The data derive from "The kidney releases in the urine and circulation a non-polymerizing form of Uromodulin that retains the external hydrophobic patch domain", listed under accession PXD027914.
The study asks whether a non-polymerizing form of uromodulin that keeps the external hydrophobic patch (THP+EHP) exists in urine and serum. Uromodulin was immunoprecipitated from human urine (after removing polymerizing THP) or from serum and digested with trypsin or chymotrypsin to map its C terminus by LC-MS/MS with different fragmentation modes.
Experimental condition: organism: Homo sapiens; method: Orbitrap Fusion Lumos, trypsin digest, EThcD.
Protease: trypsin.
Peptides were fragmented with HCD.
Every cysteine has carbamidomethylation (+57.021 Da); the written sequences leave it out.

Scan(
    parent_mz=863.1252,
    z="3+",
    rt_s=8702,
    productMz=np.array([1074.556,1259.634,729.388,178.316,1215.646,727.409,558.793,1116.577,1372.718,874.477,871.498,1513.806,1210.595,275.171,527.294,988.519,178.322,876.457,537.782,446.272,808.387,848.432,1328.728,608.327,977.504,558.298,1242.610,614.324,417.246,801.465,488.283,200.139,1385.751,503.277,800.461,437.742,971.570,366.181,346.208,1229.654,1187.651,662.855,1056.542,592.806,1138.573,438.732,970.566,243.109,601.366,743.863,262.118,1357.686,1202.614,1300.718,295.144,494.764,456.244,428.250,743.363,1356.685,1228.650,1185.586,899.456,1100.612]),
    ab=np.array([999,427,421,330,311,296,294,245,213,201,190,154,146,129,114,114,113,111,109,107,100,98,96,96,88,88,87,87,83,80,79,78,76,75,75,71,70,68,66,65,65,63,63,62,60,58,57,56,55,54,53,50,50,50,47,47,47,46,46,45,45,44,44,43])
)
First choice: RDAALSLFNQVIGQPTFPADSLAR
Probability correct: 99%
Runners-up: -
Formula: C115H183N33O35 | Calculated mass: 2586.3554 Da | Share of listed intensity explained: 66% | Cleavages seen: 14 of 23 | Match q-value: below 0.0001 | Observed mass: 2586.354 Da | Residues the ladder does not order: R1-L5, P18-D20, S21-R24
Fragment annotation: 1074.556 y10, 1259.634 y12, 729.388 y7, 1215.646 b11, 727.409 b7, 558.793 b10²⁺, 1116.577 b10, 1372.718 y13, 874.477 b8, 1513.806 b14, 527.294 b5, 988.519 b9, 876.457 y8, 537.782 y10²⁺, 446.272 y4, 1328.728 b12, 608.327 b11²⁺, 977.504 y9, 1242.610 y12-NH3, 614.324 b6, 1385.751 b13, 437.742 b8²⁺, 1187.651 a11, 1056.542 y10-H2O, 592.806 y11-H2O²⁺, 438.732 y8²⁺, 243.109 internal-NQ, 262.118 internal-FN, 1202.614 y11, 494.764 b9²⁺, 1185.586 y11-NH3
Further peaks fit a co-eluting peptide: VGEGIEKPVDNFAEEVAAQLAAAKQ, charge 3, m/z 862.12; its peaks: 275.171 y2, 346.208 y3, 417.246 y4, 456.244 b5, 488.283 y5, 601.366 y6, 800.461 y8, 871.498 y9, 970.566 y10, 1138.573 b11, 1228.650 y12, 1356.685 b13